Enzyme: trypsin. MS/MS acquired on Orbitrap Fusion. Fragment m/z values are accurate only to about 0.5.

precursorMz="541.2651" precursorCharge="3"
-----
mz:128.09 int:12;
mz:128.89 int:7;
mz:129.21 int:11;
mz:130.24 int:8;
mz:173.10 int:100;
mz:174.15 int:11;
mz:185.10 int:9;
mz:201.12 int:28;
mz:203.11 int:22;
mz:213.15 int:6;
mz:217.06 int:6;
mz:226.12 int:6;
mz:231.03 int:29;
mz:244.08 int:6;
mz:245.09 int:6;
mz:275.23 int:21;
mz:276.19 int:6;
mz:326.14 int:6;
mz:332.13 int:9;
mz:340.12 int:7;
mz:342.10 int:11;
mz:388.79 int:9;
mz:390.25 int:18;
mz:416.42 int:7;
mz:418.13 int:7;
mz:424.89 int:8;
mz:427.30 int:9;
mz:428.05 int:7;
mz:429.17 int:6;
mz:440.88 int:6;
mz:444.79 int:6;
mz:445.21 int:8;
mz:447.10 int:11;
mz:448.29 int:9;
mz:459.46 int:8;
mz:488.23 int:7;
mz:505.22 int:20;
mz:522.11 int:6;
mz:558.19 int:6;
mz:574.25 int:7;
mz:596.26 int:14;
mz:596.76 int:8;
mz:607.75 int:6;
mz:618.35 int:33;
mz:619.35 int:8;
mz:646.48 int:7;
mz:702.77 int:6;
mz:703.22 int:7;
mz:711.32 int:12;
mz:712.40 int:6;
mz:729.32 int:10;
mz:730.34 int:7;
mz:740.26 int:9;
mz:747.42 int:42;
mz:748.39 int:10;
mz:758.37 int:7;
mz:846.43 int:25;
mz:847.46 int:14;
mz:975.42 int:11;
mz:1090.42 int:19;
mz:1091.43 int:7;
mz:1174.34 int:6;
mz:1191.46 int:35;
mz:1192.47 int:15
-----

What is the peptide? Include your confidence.
1. TVTETDEVEIDDKK [almost certain, 99%]

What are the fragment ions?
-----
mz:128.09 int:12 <n/a>;
mz:128.89 int:7 <n/a>;
mz:129.21 int:11 <n/a>;
mz:130.24 int:8 <n/a>;
mz:173.10 int:100 <a2>;
mz:174.15 int:11 <n/a>;
mz:185.10 int:9 <n/a>;
mz:201.12 int:28 <b2>;
mz:203.11 int:22 <n/a>;
mz:213.15 int:6 <n/a>;
mz:217.06 int:6 <n/a>;
mz:226.12 int:6 <n/a>;
mz:231.03 int:29 <n/a>;
mz:244.08 int:6 <n/a>;
mz:245.09 int:6 <n/a>;
mz:275.23 int:21 <y2>;
mz:276.19 int:6 <n/a>;
mz:326.14 int:6 <n/a>;
mz:332.13 int:9 <n/a>;
mz:340.12 int:7 <n/a>;
mz:342.10 int:11 <n/a>;
mz:388.79 int:9 <b7(2+)>;
mz:390.25 int:18 <y3>;
mz:416.42 int:7 <n/a>;
mz:418.13 int:7 <n/a>;
mz:424.89 int:8 <n/a>;
mz:427.30 int:9 <n/a>;
mz:428.05 int:7 <n/a>;
mz:429.17 int:6 <n/a>;
mz:440.88 int:6 <n/a>;
mz:444.79 int:6 <n/a>;
mz:445.21 int:8 <n/a>;
mz:447.10 int:11 <n/a>;
mz:448.29 int:9 <n/a>;
mz:459.46 int:8 <n/a>;
mz:488.23 int:7 <n/a>;
mz:505.22 int:20 <y4>;
mz:522.11 int:6 <n/a>;
mz:558.19 int:6 <n/a>;
mz:574.25 int:7 <n/a>;
mz:596.26 int:14 <y10(2+)>;
mz:596.76 int:8 <n/a>;
mz:607.75 int:6 <b11-H2O(2+)>;
mz:618.35 int:33 <y5>;
mz:619.35 int:8 <y5 iso1>;
mz:646.48 int:7 <n/a>;
mz:702.77 int:6 <n/a>;
mz:703.22 int:7 <n/a>;
mz:711.32 int:12 <y12(2+)>;
mz:712.40 int:6 <n/a>;
mz:729.32 int:10 <b13-H2O(2+) or y6-H2O>;
mz:730.34 int:7 <n/a>;
mz:740.26 int:9 <n/a>;
mz:747.42 int:42 <y6>;
mz:748.39 int:10 <y6 iso1>;
mz:758.37 int:7 <b7-H2O>;
mz:846.43 int:25 <y7>;
mz:847.46 int:14 <y7 iso1>;
mz:975.42 int:11 <y8>;
mz:1090.42 int:19 <y9>;
mz:1091.43 int:7 <y9 iso1>;
mz:1174.34 int:6 <n/a>;
mz:1191.46 int:35 <y10>;
mz:1192.47 int:15 <y10 iso1>
-----